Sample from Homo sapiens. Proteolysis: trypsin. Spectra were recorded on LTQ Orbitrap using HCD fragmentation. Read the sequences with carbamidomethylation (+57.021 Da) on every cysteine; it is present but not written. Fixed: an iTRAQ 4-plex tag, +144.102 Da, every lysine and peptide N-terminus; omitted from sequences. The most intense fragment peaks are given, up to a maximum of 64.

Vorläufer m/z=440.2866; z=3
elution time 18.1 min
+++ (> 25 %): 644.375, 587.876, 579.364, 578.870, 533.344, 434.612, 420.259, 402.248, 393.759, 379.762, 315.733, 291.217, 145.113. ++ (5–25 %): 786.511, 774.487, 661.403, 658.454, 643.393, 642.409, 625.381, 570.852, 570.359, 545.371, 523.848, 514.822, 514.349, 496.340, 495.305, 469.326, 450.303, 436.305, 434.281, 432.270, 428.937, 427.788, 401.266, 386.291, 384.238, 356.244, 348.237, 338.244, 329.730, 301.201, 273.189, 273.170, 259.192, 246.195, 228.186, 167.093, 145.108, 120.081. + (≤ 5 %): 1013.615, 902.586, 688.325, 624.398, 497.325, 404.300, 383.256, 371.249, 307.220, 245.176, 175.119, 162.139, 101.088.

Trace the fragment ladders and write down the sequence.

Precursor record: m/z 440.2866 | charge 3+ | neutral mass 1317.838 Da.

Here is the y series, read from the C-terminus and starting from water plus a proton (19.018):
y1 291.217: +272.199 = K(+144.10)
y2 420.259: +129.042 = E
y3 533.344: +113.085 = L/I
y4 661.403: +128.059 = Q
y5 774.487: +113.084 = L/I
Last y ion to MH+: 544.36 = possibly K(+144.10) + Q, after taking off the terminal +144.10 (order not shown)

b series read N-terminus first; origin at a proton (1.007):
b1 273.170: +272.163 = Q with the terminal +144.10
b2 545.371: +272.201 = K(+144.10)
b3 658.454: +113.083 = L/I
b4 786.511: +128.057 = Q
From: last b ion; to: whole peptide (MH+ - H2O); difference: 514.32 = an unresolved gap

With a calculated mass of 1317.835 Da, QKLQLEK is the matched peptide. The mass differences alone cannot distinguish L from I.

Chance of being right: 99%
Identified fragments:
| m/z | ion |
|---|---|
| 245.176 | a1 |
| 273.170 | b1 |
| 273.189 | b2^2 |
| 291.217 | y1 |
| 329.730 | b3^2 |
| 386.291 | internal KL |
| 393.759 | b4^2 |
| 402.248 | y2-H2O |
| 420.259 | y2 |
| 434.281 | p-H2O^3 |
| 434.612 | p-NH3^3 |
| 450.303 | b5^2 |
| 514.349 | internal KLQ |
| 514.822 | b6^2 |
| 523.848 | y6^2 |
| 533.344 | y3 |
| 545.371 | b2 |
| 643.393 | y4-H2O |
| 644.375 | y4-NH3 |
| 658.454 | b3 |
| 661.403 | y4 |
| 774.487 | y5 |
| 786.511 | b4 |